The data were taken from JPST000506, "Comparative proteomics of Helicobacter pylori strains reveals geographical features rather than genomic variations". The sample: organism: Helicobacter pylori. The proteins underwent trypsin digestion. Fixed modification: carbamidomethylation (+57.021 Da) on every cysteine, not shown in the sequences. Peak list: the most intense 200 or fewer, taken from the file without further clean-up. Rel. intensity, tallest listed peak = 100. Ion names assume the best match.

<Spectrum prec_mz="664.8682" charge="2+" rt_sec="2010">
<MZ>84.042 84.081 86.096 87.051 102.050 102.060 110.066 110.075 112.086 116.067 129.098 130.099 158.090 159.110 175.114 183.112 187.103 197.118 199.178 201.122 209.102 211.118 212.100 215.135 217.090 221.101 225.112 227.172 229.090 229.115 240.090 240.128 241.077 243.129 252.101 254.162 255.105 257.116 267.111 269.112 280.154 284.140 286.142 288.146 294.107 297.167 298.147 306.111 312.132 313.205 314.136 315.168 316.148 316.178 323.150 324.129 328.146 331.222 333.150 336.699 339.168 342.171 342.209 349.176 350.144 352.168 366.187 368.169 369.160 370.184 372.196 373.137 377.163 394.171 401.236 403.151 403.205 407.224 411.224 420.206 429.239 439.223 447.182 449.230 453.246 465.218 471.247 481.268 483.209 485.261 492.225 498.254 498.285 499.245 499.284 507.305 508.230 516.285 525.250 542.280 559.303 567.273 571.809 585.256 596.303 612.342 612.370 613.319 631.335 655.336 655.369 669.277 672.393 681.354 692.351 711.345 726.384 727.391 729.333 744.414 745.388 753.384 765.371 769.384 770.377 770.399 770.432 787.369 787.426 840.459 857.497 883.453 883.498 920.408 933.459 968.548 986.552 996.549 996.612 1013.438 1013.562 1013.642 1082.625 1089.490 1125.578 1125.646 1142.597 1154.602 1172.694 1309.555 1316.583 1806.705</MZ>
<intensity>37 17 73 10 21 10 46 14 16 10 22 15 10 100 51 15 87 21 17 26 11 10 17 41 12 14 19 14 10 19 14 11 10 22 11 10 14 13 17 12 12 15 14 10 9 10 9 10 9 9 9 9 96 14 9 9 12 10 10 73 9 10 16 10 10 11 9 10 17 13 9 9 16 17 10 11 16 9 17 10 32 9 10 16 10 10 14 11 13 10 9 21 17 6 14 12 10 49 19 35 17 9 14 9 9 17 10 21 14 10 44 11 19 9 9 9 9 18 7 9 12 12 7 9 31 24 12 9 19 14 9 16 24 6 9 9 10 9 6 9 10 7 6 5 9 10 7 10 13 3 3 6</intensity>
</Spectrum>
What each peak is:
  84.042 immonium E-H2O
  86.096 immonium L/I
  112.086 immonium R-NH3
  158.090 y1-NH3
  159.110 a2
  175.114 y1
  187.103 b2
  229.090 internal GGN
  286.142 internal DIG
  288.146 a3
  298.147 b3-H2O
  313.205 y2-H2O
  316.148 b3
  331.222 y2
  336.699 y6 2+
  342.171 internal IGGN
  401.236 a4
  411.224 b4-H2O
  429.239 b4
  471.247 internal ELID
  485.261 y4-NH3
  498.285 y9-H2O 2+
  507.305 y9 2+
  542.280 y5-NH3
  559.303 y5
  571.809 y10 2+
  612.342 y11-H2O 2+
  655.369 y6-NH3
  672.393 y6
  769.384 y7-H2O
  770.399 y7-NH3
  770.432 b7
  787.426 y7
  883.453 y8-NH3
  996.549 y9-NH3
  1013.562 y9
  1125.578 y10-NH3
  1142.597 y10
  1154.602 b11
Putative peptide: SVELIDIGGNRR, very strong
Mods: none | Error: +0.8 ppm | From protein: Urease subunit alpha (ureA, P14916) | Residues: 183-194 | Organism: Helicobacter pylori | Measured neutral mass: 1327.722 Da | Order taken from the database: S1-V2, G8-N10